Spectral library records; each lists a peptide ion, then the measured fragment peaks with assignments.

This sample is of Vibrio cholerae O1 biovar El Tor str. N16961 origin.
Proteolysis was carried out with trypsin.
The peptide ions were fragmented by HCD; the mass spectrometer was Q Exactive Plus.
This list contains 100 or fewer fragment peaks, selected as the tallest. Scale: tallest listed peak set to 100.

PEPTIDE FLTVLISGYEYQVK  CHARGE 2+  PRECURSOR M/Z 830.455
973.456:100.0 y8
1086.540:70.6 y9
1199.627:54.5 y10
233.164:52.4 a2
344.195:52.1 b3-18
120.080:46.8 imm(F)
261.158:42.6 b2
886.424:41.9 y7
362.206:33.7 b3
537.301:30.4 y4
443.263:30.0 b4-18
314.206:26.4 internal-LTV
201.123:22.3 internal-TV
374.238:22.3 y3
173.128:22.1 internal-TV-28
560.311:21.4
556.345:20.6 b5-18
136.075:16.2 imm(Y)
415.270:16.0
296.195:15.5 internal-LTV-18
1400.761:15.2
1298.691:14.9 y11
1399.744:14.8 y12
574.357:14.2 b5
461.273:13.7 b4
457.280:13.4
213.159:12.7 internal-VL
147.112:12.1 y1
185.164:12.0 internal-VL-28
1201.607:11.6
129.102:10.9 y1-18
489.274:10.9
728.281:10.5
666.342:9.8 y5
673.394:9.7
199.179:9.3 internal-LI-28
827.361:9.1
246.180:8.6 y2
292.128:8.5 internal-YQ
433.279:8.1 a4
244.092:7.9
356.227:7.7 y3-18
427.290:7.6 internal-LTVL
101.071:7.4 imm(Q)
546.363:4.4 a5
357.211:4.4 y3-17
600.228:4.2
986.534:4.2
529.338:4.2
1262.627:4.1
841.365:4.1
626.384:4.0
183.112:3.6 internal-TV-18
215.138:3.5 internal-LT
509.305:3.5
927.456:3.4
511.326:3.2
941.435:3.1
112.050:3.0
130.085:3.0 y1-17
437.164:2.9 internal-SGYE
268.164:2.9
801.459:2.9
685.320:2.9
409.278:2.8
102.055:2.7 imm(E)
286.174:2.7
175.118:2.6
152.056:2.6
417.246:2.6
227.174:2.5 internal-LI
350.133:2.5 internal-GYE
155.117:2.3
399.297:2.3
348.192:2.3
197.127:2.3 internal-LT-18
318.177:2.2
228.133:2.2 internal-QV
229.117:2.2
Certainty: very high, 99%

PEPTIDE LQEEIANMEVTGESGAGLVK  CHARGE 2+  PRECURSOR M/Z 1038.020
918.485:100.0 y10
1462.715:81.4 y15
1146.597:78.2 y12
242.149:75.7 b2
1391.679:67.6 y14
500.233:65.8 b4
817.439:62.2 y9
1017.554:60.4 y11
1277.635:52.5 y13
631.375:45.0 y7
371.190:38.9 b3
354.168:28.5 b3-17
416.285:27.1 y4
372.173:26.4 internal-EEI
259.091:23.9 internal-EE
131.117:23.2
387.149:23.1 internal-QEE
483.206:22.1 b4-17
544.343:21.4 y6
1575.796:18.8 y16
225.122:18.1 b2-17
382.170:18.0
571.269:17.6
613.314:16.6 b5
258.107:16.4 internal-QE
649.424:16.2
482.222:15.2 b4-18
585.321:15.0 a5
929.432:14.9 b8
283.102:14.1
147.112:14.0 y1
129.102:13.3 y1-18
781.375:13.3 b7-17
246.180:12.2 y2
554.247:11.6
684.352:11.1 b6
760.417:10.9 y8
1374.653:10.7 y14-17
1128.591:9.7 y12-18
472.238:9.5 a4
241.080:9.4 internal-EE-18
370.122:9.3
487.323:9.2 y5
1445.696:9.1 y15-17
1833.881:9.0 y18
455.212:8.9
437.204:8.8
326.170:8.7
355.159:8.5
443.211:8.3 internal-EEIA
912.413:8.3 b8-17
772.377:8.1
1704.849:7.7 y17
425.200:7.6
130.086:7.5 y1-17
798.395:7.3 b7
595.308:7.2 b5-18
337.146:6.8
369.139:6.8 internal-QEE-18
799.305:6.7
465.196:6.1
568.297:5.9
754.378:5.8
485.267:5.8
1444.695:5.7 y15-18
136.075:5.4
673.318:5.4
670.273:5.4
1279.623:5.3
299.170:5.3 internal-IAN
668.281:5.2
1058.483:5.2 b9
596.295:5.2 b5-17
542.224:5.2
540.230:5.1
1129.573:5.1 y12-17
753.375:5.1
101.071:5.0 imm(Q)
383.153:5.0
226.081:5.0
688.295:5.0
655.305:5.0
553.258:4.9
208.097:4.8
386.202:4.8
467.250:4.7
1041.459:4.6 b9-17
559.250:4.6
462.290:4.6
1473.679:4.6
1389.530:4.5
310.211:4.5
1084.542:4.4
415.142:4.4
336.164:4.4
800.297:4.3
1375.674:4.3
359.263:4.1 y3
439.252:4.1
539.243:4.0
Certainty: very high, 99%

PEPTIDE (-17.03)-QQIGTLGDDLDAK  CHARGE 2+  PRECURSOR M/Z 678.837
733.334:100.0 y7
330.177:72.3
167.019:46.2
1004.492:44.4 y10
846.419:42.9 y8
825.451:41.3
133.086:41.0
493.240:40.2 b5-18
240.097:39.2 b2
129.102:29.0 y1-18
544.275:28.7
218.149:28.4 y2
136.075:27.7
242.113:27.5
325.186:27.1 a3
353.180:26.6 b3
295.139:25.9
254.149:25.2 internal-IGT-18
224.102:25.1
703.255:24.9
313.149:24.0
604.186:23.3
299.171:21.9 internal-QIG
817.345:21.1
120.081:19.6
147.113:19.6 y1
122.081:19.3
155.081:18.2
101.071:16.9 imm(Q)
134.993:16.7
986.486:16.4 y10-18
511.253:15.8 b5
781.406:14.9
545.270:14.9
169.015:14.0
561.289:13.6 y5
130.086:13.5 y1-17
381.213:13.0
333.177:12.9 y3
446.258:12.7 y4
410.204:12.0 b4
312.167:11.9
816.344:11.7
396.221:11.6
754.413:11.3
103.021:11.3
606.184:11.0
175.119:11.0
354.162:10.9
285.153:10.8
1009.538:10.7
947.462:10.6 y9
129.066:10.5
411.188:10.5
159.076:10.4
578.331:10.1
746.369:10.0
544.762:9.9
925.456:9.8
177.112:9.7
1027.533:9.5
611.349:9.5
171.113:9.4
201.123:9.4 y2-17
297.155:9.0
174.160:8.9
103.039:8.6
212.103:8.4 a2
710.349:8.4
401.213:8.4
676.312:8.2 y6
118.998:7.8
229.119:7.7
186.087:7.7
428.212:7.6
221.128:7.4
516.283:7.4
282.146:7.3
728.367:7.3
272.159:7.3 internal-IGT
282.181:7.1
465.246:7.0
868.438:7.0
539.247:7.0
205.035:6.9
774.417:6.9
219.076:6.9
326.170:6.8
508.311:6.7
601.293:6.7
195.077:6.7
226.154:6.6
211.144:6.6
267.145:6.6
102.055:6.5
203.019:6.5
123.080:6.5
818.337:6.5
133.061:6.4
617.328:6.4
Certainty: very high, 99%